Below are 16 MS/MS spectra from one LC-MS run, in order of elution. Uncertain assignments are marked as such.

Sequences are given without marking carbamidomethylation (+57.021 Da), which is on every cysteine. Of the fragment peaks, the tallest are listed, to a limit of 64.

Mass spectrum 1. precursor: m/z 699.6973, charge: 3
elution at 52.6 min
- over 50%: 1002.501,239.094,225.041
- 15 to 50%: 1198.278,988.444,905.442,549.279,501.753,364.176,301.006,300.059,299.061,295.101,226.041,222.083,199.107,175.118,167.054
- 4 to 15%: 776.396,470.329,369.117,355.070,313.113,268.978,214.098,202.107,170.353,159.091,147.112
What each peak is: [(175.118, "y(1)"), (549.279, "y(4)"), (776.396, "y(6)"), (905.442, "y(7)"), (1002.501, "y(8)"), (501.753, "y(8)^2")]
Best match: HSLKETAVDIPEQVCITR via the M+1 peak
Assignment confidence: fairly high
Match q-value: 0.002 | Protein: Stomatin-like protein 2 (Stoml, A0A0K2GK56)

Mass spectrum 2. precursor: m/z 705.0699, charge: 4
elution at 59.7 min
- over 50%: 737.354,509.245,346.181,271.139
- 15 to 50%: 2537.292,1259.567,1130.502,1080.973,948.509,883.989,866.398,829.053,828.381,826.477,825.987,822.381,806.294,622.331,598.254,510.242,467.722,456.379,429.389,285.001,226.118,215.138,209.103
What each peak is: [(346.181, "y(3)"), (509.245, "y(4)"), (622.331, "y(5)"), (737.354, "y(6)"), (866.398, "y(7)"), (1130.502, "y(9)"), (271.139, "b(3)")]
Best match: NGVVM[+15.9949]RVEQNYDHQTYEDLYGNR via the M+1 peak
Assignment confidence: fairly high
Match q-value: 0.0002

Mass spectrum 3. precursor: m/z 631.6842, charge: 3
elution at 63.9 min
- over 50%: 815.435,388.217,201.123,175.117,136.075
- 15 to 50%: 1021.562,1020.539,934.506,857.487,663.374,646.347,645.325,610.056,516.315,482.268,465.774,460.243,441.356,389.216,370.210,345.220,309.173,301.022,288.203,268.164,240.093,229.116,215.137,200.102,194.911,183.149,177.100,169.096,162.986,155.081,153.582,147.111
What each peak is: [(147.111, "y(1)"), (388.217, "y(4)"), (516.315, "y(5)"), (663.374, "y(6)"), (465.774, "y(9)^2"), (482.268, "b(4)"), (645.325, "b(5)"), (815.435, "b(7)"), (370.210, "y(4)-H2O"), (646.347, "y(6)-NH3"), (175.117, "b(3)-H2O^2"), (268.164, "internal GPI"), (136.075, "Y immonium")]
Best match: LRPDYIGFGPIFKPGSK via the M+1 peak
Assignment confidence: high
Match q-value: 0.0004 | Protein: Thiamine-phosphate synthase (thiE, A0A0K2GC15)

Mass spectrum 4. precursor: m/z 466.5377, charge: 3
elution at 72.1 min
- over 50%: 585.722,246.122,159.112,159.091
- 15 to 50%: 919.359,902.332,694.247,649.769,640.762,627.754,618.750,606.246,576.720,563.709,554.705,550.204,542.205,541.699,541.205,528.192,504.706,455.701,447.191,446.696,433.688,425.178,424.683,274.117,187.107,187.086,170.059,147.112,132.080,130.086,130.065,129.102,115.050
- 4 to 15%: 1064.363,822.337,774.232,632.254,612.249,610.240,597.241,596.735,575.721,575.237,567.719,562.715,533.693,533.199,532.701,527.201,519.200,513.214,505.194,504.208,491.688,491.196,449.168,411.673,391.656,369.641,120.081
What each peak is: [(147.112, "y(1)"), (513.214, "y(9)^2"), (649.769, "y(11)^2"), (187.107, "b(2)"), (129.102, "y(1)-H2O"), (130.086, "y(1)-NH3"), (504.208, "y(9)-H2O^2"), (504.706, "y(9)-NH3^2"), (640.762, "y(11)-H2O^2"), (159.112, "a(2)"), (120.081, "F immonium"), (159.091, "W immonium")]
Best match: VSWDTAFTYAAK plus a calcium ion in place of two protons (+37.947 Da), site not determined
Assignment confidence: very low

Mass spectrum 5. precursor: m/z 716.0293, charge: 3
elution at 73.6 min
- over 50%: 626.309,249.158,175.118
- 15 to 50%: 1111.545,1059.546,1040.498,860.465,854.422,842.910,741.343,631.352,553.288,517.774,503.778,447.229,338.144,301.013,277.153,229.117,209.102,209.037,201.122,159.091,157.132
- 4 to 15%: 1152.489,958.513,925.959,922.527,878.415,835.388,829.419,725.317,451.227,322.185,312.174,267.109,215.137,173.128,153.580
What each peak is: [(175.118, "y(1)"), (312.174, "y(2)"), (626.309, "y(4)"), (741.343, "y(5)"), (854.422, "y(6)"), (1040.498, "y(7)"), (1111.545, "y(8)"), (842.910, "y(13)^2"), (878.415, "y(14)^2"), (277.153, "b(2)"), (517.774, "b(9)^2"), (553.288, "b(10)^2"), (925.959, "y(15)-H2O^2"), (249.158, "a(2)"), (201.122, "internal LD-CO"), (209.102, "internal AH"), (229.117, "internal LD"), (267.109, "internal HE"), (322.185, "internal LAH"), (338.144, "internal AHE"), (451.227, "internal LAHE"), (159.091, "W immonium")]
Best match: YILAHELGHAWLDWQHR via the M+1 peak
Assignment confidence: high
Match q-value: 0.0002 | Protein: IrrE N-terminal-like domain-containing protein (NITMOv2_4414, A0A0K2GIU4)

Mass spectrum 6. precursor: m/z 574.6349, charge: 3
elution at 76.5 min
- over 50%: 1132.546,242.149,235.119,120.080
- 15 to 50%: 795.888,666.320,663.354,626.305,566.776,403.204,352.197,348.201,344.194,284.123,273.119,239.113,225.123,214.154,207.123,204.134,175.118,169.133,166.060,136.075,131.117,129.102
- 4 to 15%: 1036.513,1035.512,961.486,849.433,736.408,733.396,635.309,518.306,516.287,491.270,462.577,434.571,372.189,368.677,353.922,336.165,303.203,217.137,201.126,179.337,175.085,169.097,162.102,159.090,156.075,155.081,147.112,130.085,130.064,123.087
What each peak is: [(175.118, "y(1)"), (403.204, "y(3)"), (516.287, "y(4)"), (663.354, "y(5)"), (849.433, "y(6)"), (1132.546, "y(9)"), (566.776, "y(9)^2"), (635.309, "y(10)^2"), (242.149, "b(2)"), (626.305, "y(10)-H2O^2"), (795.888, "y(13)-NH3^2"), (225.123, "b(2)-NH3"), (214.154, "a(2)"), (284.123, "internal PGE"), (348.201, "internal LPH"), (120.080, "F immonium"), (159.090, "W immonium")]
Best match: LQLPHPGEWFINNR via the M+1 peak
Assignment confidence: high
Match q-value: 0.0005 | Protein: 6-phosphogluconolactonase (NITMOv2_0099, A0A0K2GJN2)

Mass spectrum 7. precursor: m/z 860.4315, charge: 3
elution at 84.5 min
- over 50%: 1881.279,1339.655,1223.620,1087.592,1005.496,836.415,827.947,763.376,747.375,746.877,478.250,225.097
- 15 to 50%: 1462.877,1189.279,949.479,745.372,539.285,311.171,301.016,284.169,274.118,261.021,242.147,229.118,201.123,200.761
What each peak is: [(284.169, "y(2)"), (478.250, "y(4)"), (836.415, "y(7)"), (225.097, "b(2)"), (763.376, "b(8)"), (1005.496, "b(10)"), (311.171, "internal PGGV")]
Best match: HSPGGVIDIEYAVQYLQVMHGHK via the M+1 peak
Assignment confidence: fairly high
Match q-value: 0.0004 | Protein: Putative (Glutamate-ammonia-ligase) adenylyltransferase, subunit A (Modular protein) (NITMOv2_1289, A0A0K2GAU2)

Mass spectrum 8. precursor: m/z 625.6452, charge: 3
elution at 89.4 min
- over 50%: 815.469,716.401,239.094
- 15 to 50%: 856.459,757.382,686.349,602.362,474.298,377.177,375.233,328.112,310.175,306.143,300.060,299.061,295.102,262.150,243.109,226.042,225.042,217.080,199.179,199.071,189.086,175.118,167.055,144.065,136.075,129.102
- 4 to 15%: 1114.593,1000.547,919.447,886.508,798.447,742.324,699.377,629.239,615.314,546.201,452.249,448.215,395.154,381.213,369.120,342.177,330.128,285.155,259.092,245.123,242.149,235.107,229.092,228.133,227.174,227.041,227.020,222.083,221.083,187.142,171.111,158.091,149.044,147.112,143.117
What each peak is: [(175.118, "y(1)"), (262.150, "y(2)"), (375.233, "y(3)"), (474.298, "y(4)"), (602.362, "y(5)"), (716.401, "y(6)"), (815.469, "y(7)"), (886.508, "y(8)"), (1000.547, "y(9)"), (1114.593, "y(10)"), (217.080, "b(2)"), (546.201, "b(5)"), (158.091, "y(1)-NH3"), (245.123, "y(2)-NH3"), (699.377, "y(6)-NH3"), (798.447, "y(7)-NH3"), (199.071, "b(2)-H2O"), (328.112, "b(3)-H2O"), (629.239, "b(6)-H2O"), (742.324, "b(7)-H2O"), (189.086, "a(2)"), (143.117, "internal AV-CO"), (171.111, "internal AV"), (228.133, "internal IN"), (229.092, "internal NN"), (243.109, "internal NQ"), (259.092, "internal EE"), (285.155, "internal NAV"), (330.128, "internal EEA"), (342.177, "internal INN")]
Best match: DTEEATINNAVNQVLSR via the M+1 peak
Assignment confidence: high
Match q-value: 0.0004 | Protein: Protein-export membrane protein SecF (secF, A0A0K2GGR1)

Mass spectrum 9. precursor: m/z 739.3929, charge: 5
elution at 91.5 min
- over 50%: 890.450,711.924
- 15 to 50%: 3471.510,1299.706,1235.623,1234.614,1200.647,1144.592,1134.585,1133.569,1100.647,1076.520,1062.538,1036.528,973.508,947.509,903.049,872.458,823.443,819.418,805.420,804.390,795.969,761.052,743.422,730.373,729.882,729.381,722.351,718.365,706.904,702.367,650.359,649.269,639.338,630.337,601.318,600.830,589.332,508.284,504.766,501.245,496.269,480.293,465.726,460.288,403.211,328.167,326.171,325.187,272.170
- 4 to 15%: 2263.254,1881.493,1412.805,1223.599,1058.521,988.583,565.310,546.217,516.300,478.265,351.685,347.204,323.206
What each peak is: [(565.310, "y(4)"), (702.367, "y(5)"), (351.685, "y(5)^2"), (872.458, "y(7)"), (973.508, "y(8)"), (1200.647, "y(11)"), (600.830, "y(11)^2"), (1299.706, "y(12)"), (650.359, "y(12)^2"), (1412.805, "y(13)"), (706.904, "y(13)^2"), (508.284, "b(5)"), (823.443, "b(8)"), (504.766, "b(10)^2"), (1036.528, "b(21)^2"), (478.265, "y(8)-H2O^2"), (1134.585, "y(21)-NH3^2"), (1062.538, "b(11)-NH3"), (480.293, "a(5)")]
Best match: LGSHLIMANAASLAGHIEIGDHAIVGGLTGIHQYVR via the M+1 peak
Assignment confidence: fairly high
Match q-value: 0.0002 | Protein: Acyl-[acyl-carrier-protein]--UDP-N-acetylglucosamine O-acyltransferase (lpxA, A0A0K2GG54)

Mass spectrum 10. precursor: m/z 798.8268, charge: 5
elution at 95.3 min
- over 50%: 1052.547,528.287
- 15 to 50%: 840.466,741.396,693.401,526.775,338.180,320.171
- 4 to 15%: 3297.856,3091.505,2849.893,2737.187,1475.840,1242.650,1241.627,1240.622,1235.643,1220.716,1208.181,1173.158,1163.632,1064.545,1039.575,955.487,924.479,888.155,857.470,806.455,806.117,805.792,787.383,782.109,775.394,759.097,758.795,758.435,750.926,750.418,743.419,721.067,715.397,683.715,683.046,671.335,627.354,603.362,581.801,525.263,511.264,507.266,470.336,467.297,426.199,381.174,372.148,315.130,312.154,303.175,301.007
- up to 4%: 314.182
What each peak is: [(303.175, "y(2)"), (528.287, "y(4)"), (627.354, "y(5)"), (314.182, "y(5)^2"), (741.396, "y(6)"), (840.466, "y(7)"), (955.487, "y(8)"), (1052.547, "y(9)"), (526.775, "y(9)^2"), (787.383, "y(13)^2"), (338.180, "b(3)"), (750.418, "b(15)^2"), (857.470, "b(17)^2"), (683.046, "b(20)^3"), (758.435, "b(22)^3"), (782.109, "b(23)^3"), (1208.181, "b(24)^2"), (805.792, "b(24)^3"), (511.264, "y(4)-NH3"), (581.801, "y(10)-H2O^2"), (320.171, "b(3)-H2O"), (312.154, "internal DVP"), (426.199, "internal PDVN"), (467.297, "internal PLAGK"), (525.263, "internal PDVNV"), (603.362, "internal PHLLAA"), (750.926, "b(15)^2 M+1")]
Best match: SLHPLAGKPAPVSMLVDVPHLLAAYTEQPDVNVPQQR via the M+2 peak
Assignment confidence: fairly high
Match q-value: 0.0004 | Protein: Phosphoglucomutase (pgm, A0A0K2GD12)

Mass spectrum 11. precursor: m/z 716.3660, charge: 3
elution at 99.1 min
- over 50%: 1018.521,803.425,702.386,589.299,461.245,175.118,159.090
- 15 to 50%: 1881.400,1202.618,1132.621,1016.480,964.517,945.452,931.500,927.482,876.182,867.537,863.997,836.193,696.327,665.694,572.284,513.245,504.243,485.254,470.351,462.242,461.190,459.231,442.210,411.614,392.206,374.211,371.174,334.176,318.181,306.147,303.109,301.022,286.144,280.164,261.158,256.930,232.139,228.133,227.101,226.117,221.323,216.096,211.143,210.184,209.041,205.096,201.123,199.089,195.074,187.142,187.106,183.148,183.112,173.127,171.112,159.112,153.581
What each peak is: [(175.118, "y(1)"), (232.139, "y(2)"), (374.211, "y(4)"), (461.245, "y(5)"), (589.299, "y(6)"), (702.386, "y(7)"), (803.425, "y(8)"), (931.500, "y(9)"), (1018.521, "y(10)"), (171.112, "b(2)"), (318.181, "b(3)"), (504.243, "b(5)"), (945.452, "b(9)"), (1016.480, "b(10)"), (286.144, "y(3)-NH3"), (572.284, "y(6)-NH3"), (303.109, "internal CAA"), (371.174, "internal PIC"), (442.210, "internal PICA"), (513.245, "internal PICAA")]
Best match: VAFGEPICAALSQTLQSAAGR
Assignment confidence: high
Precursor mass error: -3.7 ppm | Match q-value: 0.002 | Protein: S-methyl-5'-thioadenosine phosphorylase (mtnP, A0A0K2GHH8)

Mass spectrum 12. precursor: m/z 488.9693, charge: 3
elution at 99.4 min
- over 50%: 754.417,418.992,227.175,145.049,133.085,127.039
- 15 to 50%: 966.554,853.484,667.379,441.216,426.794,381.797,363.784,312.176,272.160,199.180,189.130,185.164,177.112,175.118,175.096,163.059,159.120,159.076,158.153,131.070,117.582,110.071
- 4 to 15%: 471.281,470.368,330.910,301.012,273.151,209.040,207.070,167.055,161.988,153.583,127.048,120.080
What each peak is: [(175.118, "y(1)"), (312.176, "y(2)"), (441.216, "y(3)"), (667.379, "y(5)"), (754.417, "y(6)"), (853.484, "y(7)"), (159.076, "b(2)"), (272.160, "b(3)"), (110.071, "H immonium")]
Best match: TGILILVSLLEHR via the M+1 peak
Assignment confidence: high
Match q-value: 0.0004 | Protein: TPM domain-containing protein (NITMOv2_4638, A0A0K2GJI0)

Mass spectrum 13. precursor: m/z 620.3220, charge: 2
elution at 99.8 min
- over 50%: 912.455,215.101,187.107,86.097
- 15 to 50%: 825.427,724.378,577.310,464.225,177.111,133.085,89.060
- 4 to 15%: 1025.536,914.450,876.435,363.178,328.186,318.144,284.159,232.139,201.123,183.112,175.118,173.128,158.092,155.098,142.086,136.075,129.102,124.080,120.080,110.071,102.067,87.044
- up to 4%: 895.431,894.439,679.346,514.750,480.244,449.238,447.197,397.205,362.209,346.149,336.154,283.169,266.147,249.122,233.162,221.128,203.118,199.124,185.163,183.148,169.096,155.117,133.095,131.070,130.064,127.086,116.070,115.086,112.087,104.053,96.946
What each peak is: [(175.118, "y(1)"), (232.139, "y(2)"), (363.178, "y(3)"), (464.225, "y(4)"), (577.310, "y(5)"), (724.378, "y(6)"), (825.427, "y(7)"), (912.455, "y(8)"), (1025.536, "y(9)"), (215.101, "b(2)"), (328.186, "b(3)"), (158.092, "y(1)-NH3"), (346.149, "y(3)-NH3"), (447.197, "y(4)-NH3"), (894.439, "y(8)-H2O"), (895.431, "y(8)-NH3"), (397.205, "b(4)-H2O"), (187.107, "a(2)"), (173.128, "internal IS-CO"), (183.112, "internal IS-H2O"), (201.123, "internal IS"), (221.128, "internal TF-CO"), (249.122, "internal TF"), (318.144, "internal STF-H2O"), (336.154, "internal STF"), (449.238, "internal ISTF"), (86.097, "L/I immonium"), (104.053, "M immonium"), (112.087, "R-NH3 immonium"), (120.080, "F immonium")]
Best match: DVISTFLTMGR
Assignment confidence: high
Precursor mass error: -2.8 ppm | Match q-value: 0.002 | Protein: Response regulator, LuxR family (NITMOv2_4038, A0A0K2GIJ7)

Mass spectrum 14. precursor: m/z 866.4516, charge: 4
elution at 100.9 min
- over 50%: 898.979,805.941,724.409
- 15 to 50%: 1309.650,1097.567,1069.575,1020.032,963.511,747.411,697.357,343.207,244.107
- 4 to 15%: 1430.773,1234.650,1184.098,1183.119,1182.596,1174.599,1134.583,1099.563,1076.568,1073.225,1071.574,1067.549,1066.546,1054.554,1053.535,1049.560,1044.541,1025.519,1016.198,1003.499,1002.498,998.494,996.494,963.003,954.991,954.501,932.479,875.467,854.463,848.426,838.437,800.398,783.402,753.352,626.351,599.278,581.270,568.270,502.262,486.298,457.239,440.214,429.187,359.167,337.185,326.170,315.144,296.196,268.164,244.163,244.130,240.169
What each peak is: [(343.207, "y(3)"), (697.357, "y(6)"), (626.351, "y(10)^2"), (724.409, "y(12)^2"), (805.941, "y(13)^2"), (898.979, "y(14)^2"), (963.003, "y(15)^2"), (1020.032, "y(16)^2"), (1076.568, "y(17)^2"), (1182.596, "y(19)^2"), (1049.560, "y(26)^3"), (1073.225, "y(27)^3"), (244.107, "b(2)"), (315.144, "b(3)"), (800.398, "b(7)"), (998.494, "b(9)"), (1097.567, "b(10)"), (1309.650, "b(12)"), (954.501, "b(24)^3"), (1234.650, "y(10)-NH3"), (1430.773, "y(12)-NH3"), (1067.549, "y(17)-H2O^2"), (1069.575, "a(10)"), (296.196, "internal PVV"), (326.170, "internal PDI"), (359.167, "internal WAT"), (429.187, "internal NQW"), (440.214, "internal PDIN"), (568.270, "internal PDINQ"), (963.511, "y(15)^2 M+1")]
Best match: GWATLDRPTVPDINQWYPVVWLRPQEPAR via the M+2 peak
Assignment confidence: high
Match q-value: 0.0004 | Protein: TPM domain-containing protein (NITMOv2_3680, A0A0K2GHH3)

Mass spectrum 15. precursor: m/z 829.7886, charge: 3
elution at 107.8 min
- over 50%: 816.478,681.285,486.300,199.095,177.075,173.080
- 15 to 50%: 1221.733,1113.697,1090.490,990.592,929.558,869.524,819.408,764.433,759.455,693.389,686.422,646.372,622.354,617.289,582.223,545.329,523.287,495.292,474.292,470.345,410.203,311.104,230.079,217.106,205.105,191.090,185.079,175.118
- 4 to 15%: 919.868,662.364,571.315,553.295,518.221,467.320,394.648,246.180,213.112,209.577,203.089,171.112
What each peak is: [(246.180, "y(2)"), (474.292, "y(4)"), (545.329, "y(5)"), (646.372, "y(6)"), (759.455, "y(7)"), (816.478, "y(8)"), (929.558, "y(9)"), (1113.697, "y(11)"), (311.104, "b(2)"), (582.223, "b(5)"), (681.285, "b(6)"), (1090.490, "b(11)"), (518.221, "b(5)-CH4SO"), (617.289, "b(6)-CH4SO"), (410.203, "internal PPGTG"), (523.287, "internal PPGTGL")]
Best match: YM[+15.9949]AEAVPPGTGLVAALLGLTADIVK via the M+1 peak
Assignment confidence: high
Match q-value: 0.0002 | Protein: Malonyl CoA-acyl carrier protein transacylase (fabD, A0A0K2G8B4)

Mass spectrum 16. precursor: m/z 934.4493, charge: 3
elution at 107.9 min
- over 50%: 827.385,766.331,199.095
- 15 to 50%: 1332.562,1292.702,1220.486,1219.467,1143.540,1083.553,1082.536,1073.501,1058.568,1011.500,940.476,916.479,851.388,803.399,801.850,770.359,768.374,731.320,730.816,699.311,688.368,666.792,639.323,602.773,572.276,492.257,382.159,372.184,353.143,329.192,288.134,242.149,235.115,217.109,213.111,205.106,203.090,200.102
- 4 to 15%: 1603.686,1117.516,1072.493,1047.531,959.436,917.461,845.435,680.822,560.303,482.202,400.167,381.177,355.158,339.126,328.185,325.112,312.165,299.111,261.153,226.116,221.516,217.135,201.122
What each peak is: [(329.192, "y(3)"), (492.257, "y(4)"), (639.323, "y(5)"), (770.359, "y(6)"), (827.385, "y(7)"), (940.476, "y(8)"), (1011.500, "y(9)"), (1082.536, "y(10)"), (312.165, "y(3)-NH3"), (482.202, "b(4)-H2O"), (1219.467, "b(11)-NH3"), (1332.562, "b(12)-NH3"), (666.792, "b(12)-NH3^2"), (730.816, "b(13)-NH3^2"), (766.331, "b(14)-NH3^2"), (801.850, "b(15)-NH3^2"), (851.388, "b(16)-NH3^2"), (1072.493, "b(21)-H2O^2"), (200.102, "internal QA"), (242.149, "internal LQ"), (355.158, "internal PEQ"), (731.320, "b(13)-NH3^2 M+1")]
Best match: CLPEQGHPMDALQAAVAALGMFYPGR via the M+1 peak
Assignment confidence: fairly high
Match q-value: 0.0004 | Protein: Citrate synthase (gltA, A0A0K2GD35)

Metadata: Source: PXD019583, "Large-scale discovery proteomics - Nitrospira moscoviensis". The biological material was derived from Nitrospira moscoviensis. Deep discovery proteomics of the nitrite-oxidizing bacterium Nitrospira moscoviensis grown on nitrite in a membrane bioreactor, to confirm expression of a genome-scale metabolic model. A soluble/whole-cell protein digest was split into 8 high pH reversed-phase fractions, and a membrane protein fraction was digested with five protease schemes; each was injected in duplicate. Protein cleavage by trypsin. The peptides were measured on Q Exactive.